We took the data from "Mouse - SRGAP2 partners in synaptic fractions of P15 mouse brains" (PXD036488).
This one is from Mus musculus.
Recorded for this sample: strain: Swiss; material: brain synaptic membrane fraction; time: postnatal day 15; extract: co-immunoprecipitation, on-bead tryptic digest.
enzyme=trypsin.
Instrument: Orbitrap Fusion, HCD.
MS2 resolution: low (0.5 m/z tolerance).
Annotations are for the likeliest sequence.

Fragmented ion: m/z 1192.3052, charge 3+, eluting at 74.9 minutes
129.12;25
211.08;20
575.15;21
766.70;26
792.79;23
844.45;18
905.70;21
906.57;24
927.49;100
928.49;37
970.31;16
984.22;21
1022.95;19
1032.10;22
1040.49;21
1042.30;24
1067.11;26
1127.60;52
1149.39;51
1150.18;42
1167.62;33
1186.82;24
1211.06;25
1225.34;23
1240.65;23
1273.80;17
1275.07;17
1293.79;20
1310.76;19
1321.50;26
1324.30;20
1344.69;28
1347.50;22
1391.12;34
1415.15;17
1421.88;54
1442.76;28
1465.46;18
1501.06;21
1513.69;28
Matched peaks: y(8) 927.49, y(27)++ 1421.88, y(10) 1127.60, y(8) 13C 928.49, b(12) 1167.62, y(13) 1442.76, y(14) 1513.69, b(22)++ 1067.11, y(11) 1240.65, y(9) 1040.49, y(29)++ 1501.06, b(6) 575.15, b(21)-NH3++ or b(21)-H2O++ 1022.95, y(28)++ or b(30)++ 1465.46
Candidate sequences:
* SSSSLLASPSHIAAKEPTPSIASDISLPIATQELR [90%]
Formula: C155H260N42O54; Precursor error: +1.3 ppm; Source protein: Extended synaptotagmin-2 (Esyt2, Q3TZZ7); Location: 660-694; Organism: Mus musculus; Observed mass: 3573.894 Da; Residues the ladder does not order: S1-L6, A7-S8, P9-I12, A13-I21, S23-D24, P28-R35